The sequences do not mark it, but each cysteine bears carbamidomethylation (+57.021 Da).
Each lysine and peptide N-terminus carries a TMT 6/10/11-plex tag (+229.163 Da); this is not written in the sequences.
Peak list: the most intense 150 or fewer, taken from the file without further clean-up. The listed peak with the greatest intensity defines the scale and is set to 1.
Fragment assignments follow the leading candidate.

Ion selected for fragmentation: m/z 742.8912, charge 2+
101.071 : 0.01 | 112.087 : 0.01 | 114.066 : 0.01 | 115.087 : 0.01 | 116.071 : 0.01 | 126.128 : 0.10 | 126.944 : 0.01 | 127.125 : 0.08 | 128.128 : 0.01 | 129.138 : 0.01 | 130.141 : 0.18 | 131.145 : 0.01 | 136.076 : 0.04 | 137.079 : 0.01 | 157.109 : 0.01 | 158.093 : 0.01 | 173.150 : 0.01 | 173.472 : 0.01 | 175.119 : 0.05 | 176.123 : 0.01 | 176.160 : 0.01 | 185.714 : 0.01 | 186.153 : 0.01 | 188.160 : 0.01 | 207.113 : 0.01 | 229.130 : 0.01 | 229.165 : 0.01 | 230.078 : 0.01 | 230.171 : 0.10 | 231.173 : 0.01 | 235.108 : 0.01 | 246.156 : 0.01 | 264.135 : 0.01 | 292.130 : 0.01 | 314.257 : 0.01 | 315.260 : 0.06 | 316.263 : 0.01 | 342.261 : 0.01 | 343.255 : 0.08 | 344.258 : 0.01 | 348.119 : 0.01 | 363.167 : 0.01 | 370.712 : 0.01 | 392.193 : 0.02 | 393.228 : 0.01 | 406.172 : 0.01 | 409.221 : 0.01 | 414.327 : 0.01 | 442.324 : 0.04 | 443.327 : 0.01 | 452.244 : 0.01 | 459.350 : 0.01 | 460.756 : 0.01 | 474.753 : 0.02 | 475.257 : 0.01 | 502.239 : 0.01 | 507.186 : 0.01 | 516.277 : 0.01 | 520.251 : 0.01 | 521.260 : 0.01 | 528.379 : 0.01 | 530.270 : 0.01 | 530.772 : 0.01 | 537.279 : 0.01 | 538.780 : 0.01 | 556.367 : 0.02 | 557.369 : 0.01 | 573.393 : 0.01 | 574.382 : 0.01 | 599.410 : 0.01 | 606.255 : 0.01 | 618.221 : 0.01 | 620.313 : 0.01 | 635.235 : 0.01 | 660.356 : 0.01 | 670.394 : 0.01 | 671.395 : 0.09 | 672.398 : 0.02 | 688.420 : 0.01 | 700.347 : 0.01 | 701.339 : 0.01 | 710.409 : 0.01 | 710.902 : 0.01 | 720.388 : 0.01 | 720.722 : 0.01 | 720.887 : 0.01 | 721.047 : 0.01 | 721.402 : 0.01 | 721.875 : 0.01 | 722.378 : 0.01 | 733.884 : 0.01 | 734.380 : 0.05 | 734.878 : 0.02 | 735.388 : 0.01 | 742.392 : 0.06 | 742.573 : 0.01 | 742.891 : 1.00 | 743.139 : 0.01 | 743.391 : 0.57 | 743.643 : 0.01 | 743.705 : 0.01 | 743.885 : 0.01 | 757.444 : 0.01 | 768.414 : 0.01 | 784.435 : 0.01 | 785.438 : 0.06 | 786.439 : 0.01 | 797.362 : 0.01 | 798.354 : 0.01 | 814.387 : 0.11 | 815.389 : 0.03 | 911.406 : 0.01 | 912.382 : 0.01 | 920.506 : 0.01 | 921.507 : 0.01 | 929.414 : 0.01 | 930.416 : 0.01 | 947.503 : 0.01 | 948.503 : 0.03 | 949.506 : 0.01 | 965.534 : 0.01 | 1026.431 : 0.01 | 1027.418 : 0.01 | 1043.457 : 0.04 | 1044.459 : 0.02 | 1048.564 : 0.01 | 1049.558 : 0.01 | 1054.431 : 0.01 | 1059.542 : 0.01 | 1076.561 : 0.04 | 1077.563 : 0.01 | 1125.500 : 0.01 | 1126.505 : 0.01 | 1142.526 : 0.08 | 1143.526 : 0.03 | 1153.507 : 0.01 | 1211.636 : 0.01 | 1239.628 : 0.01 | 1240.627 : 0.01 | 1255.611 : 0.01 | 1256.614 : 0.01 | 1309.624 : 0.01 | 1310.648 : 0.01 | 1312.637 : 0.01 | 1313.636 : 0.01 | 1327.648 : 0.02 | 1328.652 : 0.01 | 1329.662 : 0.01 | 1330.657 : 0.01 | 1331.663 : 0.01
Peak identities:
mz,ion
175.119,y1 +R
246.156,y2 +A
409.221,y3 +Y
537.279,y4 +Q
700.347,y5 +Y
814.387,y6 +N
929.414,y7 +D
1043.457,y8 +N
1142.526,y9 +V
343.255,b1 +I
442.324,b2 +V
556.367,b3 +N
671.395,b4 +D
785.438,b5 +N
948.503,b6 +Y
1076.561,b7 +Q
1239.628,b8 +Y
157.109,y1-18
158.093,y1-17
229.130,y2-17
392.193,y3-17
520.251,y4-17
797.362,y6-17
911.406,y7-18
912.382,y7-17
1026.431,y8-17
1125.500,y9-17
768.414,b5-17
1059.542,b7-17
315.260,a1
414.327,a2
757.444,a5
920.506,a6
1048.564,a7
1211.636,a8
733.884,prec-18^2+
734.380,prec-17^2+
742.891,prec^2+
207.113,int(YA-28)
230.078,int(ND)
235.108,int(YA)
264.135,int(YQ-28)
292.130,int(YQ)
363.167,int(QYA)
406.172,int(NYQ)
507.186,int(NDNY)
101.071,Imm-Q
112.087,Imm-R-17
136.076,Imm-Y
230.171,intact tag
126.128,reporter
127.125,reporter
128.128,reporter
129.138,reporter
130.141,reporter
131.145,reporter
137.079,Imm-Y 13C
176.123,y1 13C
231.173,intact tag 13C
316.263,a1 13C
344.258,b1 13C
443.327,b2 13C
557.369,b3 13C
672.398,b4 13C
734.878,prec-17^2+ 13C
743.391,prec^2+ 13C
786.439,b5 13C
815.389,y6 13C
921.507,a6 13C
930.416,y7 13C
949.506,b6 13C
1044.459,y8 13C
1077.563,b7 13C
1126.505,y9-17 13C
1143.526,y9 13C
1240.627,b8 13C
Possible sequences:
* IVNDNYQYAR - 0.99
Modified residues: only the fixed ones
Calculated monoisotopic mass: 1483.7622 Da
Mass error: +3.8 ppm
Backbone bonds with an ion: 9 of 9
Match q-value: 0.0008
Organism: Chlamydomonas reinhardtii
Residues whose order the peaks leave open: none

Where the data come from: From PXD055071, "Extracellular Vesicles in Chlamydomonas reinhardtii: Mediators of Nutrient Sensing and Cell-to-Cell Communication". This sample is of Chlamydomonas reinhardtii origin. Proteolysis: trypsin. Tandem mass spectra were obtained on Orbitrap Fusion by means of HCD fragmentation.